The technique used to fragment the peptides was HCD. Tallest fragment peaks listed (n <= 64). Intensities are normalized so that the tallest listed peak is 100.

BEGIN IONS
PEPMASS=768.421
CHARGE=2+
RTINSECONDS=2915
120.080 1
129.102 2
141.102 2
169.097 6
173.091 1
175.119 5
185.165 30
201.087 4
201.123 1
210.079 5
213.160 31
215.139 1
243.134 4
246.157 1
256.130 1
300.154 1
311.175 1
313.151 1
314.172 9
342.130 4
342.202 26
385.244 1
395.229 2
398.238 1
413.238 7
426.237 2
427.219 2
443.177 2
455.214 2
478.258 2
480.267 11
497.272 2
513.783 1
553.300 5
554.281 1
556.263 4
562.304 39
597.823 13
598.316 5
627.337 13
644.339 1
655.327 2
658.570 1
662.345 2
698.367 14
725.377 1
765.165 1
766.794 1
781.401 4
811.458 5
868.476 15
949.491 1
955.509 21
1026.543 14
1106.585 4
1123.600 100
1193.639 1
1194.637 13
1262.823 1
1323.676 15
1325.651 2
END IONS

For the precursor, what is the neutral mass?
1534.827 Da. Working: subtract the proton mass 1.00728 from the m/z, then multiply by 2.

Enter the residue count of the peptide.
Residue count: 15.

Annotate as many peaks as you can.
m/z 175.119: y1+
m/z 246.157: y2+
m/z 480.267: y4+
m/z 627.337: y5+
m/z 698.367: y6+
m/z 811.458: y7+
m/z 868.476: y8+
m/z 955.509: y9+
m/z 478.258: y9++
m/z 1026.543: y10+
m/z 513.783: y10++
m/z 1123.600: y11+
m/z 562.304: y11++
m/z 1194.637: y12+
m/z 597.823: y12++
m/z 1323.676: y13+
m/z 662.345: y13++
m/z 213.160: b2+
m/z 342.202: b3+
m/z 413.238: b4+
m/z 725.377: b8+
m/z 1193.639: b12+
m/z 1106.585: y11-NH3+
m/z 553.300: y11-H2O++
m/z 395.229: b4-H2O+
m/z 185.165: a2+
m/z 385.244: a4+
m/z 141.102: AP-CO internal
m/z 169.097: AP internal
m/z 173.091: EA-CO internal
m/z 201.087: EA internal
m/z 215.139: LE-CO internal
m/z 243.134: LE internal
m/z 256.130: PAS internal
m/z 313.151: PASG internal
m/z 314.172: LEA internal
m/z 426.237: PASGL internal
m/z 497.272: PASGLA internal
m/z 120.080: Imm-F

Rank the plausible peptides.
VLEAPASGLAFHPAR
Reliability: firm, 99%